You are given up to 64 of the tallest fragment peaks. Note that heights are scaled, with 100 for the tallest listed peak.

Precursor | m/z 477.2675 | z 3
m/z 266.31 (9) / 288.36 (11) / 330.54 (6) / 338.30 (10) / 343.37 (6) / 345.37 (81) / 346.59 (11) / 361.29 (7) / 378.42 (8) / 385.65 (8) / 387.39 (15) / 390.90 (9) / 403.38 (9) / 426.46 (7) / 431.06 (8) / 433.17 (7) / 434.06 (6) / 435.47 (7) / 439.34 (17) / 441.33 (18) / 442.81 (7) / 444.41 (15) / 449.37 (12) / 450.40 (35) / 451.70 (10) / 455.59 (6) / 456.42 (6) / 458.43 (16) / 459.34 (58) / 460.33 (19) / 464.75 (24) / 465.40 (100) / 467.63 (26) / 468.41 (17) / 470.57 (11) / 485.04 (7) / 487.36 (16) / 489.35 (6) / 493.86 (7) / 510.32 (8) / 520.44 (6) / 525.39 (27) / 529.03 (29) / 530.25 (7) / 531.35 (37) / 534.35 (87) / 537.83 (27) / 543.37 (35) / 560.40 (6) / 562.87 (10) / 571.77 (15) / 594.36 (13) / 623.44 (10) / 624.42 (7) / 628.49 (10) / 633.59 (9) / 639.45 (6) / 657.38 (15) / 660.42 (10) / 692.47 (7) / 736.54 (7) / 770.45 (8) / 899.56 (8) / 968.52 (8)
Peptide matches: {"ELLTAELESVGIR": "almost certain, 99%"}
Modified residues: none | Formula: C62H108N16O22 | Monoisotopic mass: 1428.7824 Da | Precursor mass error: -1.2 ppm | Share of listed intensity explained: 50% | Neutral mass: 1428.781 Da | Residues the ladder does not order: E1-L2, A5-E6
What each peak is:
m/z 266.31 (9) <y5^2> / 288.36 (11) <y2> / 330.54 (6) <?> / 338.30 (10) <b3-H2O> / 343.37 (6) <?> / 345.37 (81) <y3> / 346.59 (11) <?> / 361.29 (7) <?> / 378.42 (8) <?> / 385.65 (8) <?> / 387.39 (15) <y7^2> / 390.90 (9) <?> / 403.38 (9) <?> / 426.46 (7) <y4-H2O> / 431.06 (8) <?> / 433.17 (7) <?> / 434.06 (6) <?> / 435.47 (7) <?> / 439.34 (17) <b4-H2O> / 441.33 (18) <b8-H2O^2> / 442.81 (7) <?> / 444.41 (15) <y4> / 449.37 (12) <?> / 450.40 (35) <b8^2> / 451.70 (10) <?> / 455.59 (6) <?> / 456.42 (6) <?> / 458.43 (16) <?> / 459.34 (58) <?> / 460.33 (19) <?> / 464.75 (24) <?> / 465.40 (100) <?> / 467.63 (26) <?> / 468.41 (17) <?> / 470.57 (11) <?> / 485.04 (7) <b9-H2O^2> / 487.36 (16) <y9^2> / 489.35 (6) <?> / 493.86 (7) <b9^2> / 510.32 (8) <b5-H2O> / 520.44 (6) <?> / 525.39 (27) <?> / 529.03 (29) <?> / 530.25 (7) <?> / 531.35 (37) <y5> / 534.35 (87) <b10-H2O^2> / 537.83 (27) <y10^2> / 543.37 (35) <b10^2> / 560.40 (6) <?> / 562.87 (10) <b11-H2O^2> / 571.77 (15) <b11^2> / 594.36 (13) <y11^2> / 623.44 (10) <?> / 624.42 (7) <?> / 628.49 (10) <b12^2> / 633.59 (9) <?> / 639.45 (6) <b6-H2O> / 657.38 (15) <b6> / 660.42 (10) <y6> / 692.47 (7) <?> / 736.54 (7) <?> / 770.45 (8) <b7> / 899.56 (8) <b8> / 968.52 (8) <?>

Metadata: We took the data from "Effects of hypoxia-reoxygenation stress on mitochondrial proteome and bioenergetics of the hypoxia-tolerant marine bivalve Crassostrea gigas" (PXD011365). Sample: Magallana gigas. Recorded for this sample: material: gill mitochondria; extract: phosphoprotein-enriched mitochondrial proteins. Enzyme used for proteolysis: trypsin. Fragment tolerance: 0.5 m/z.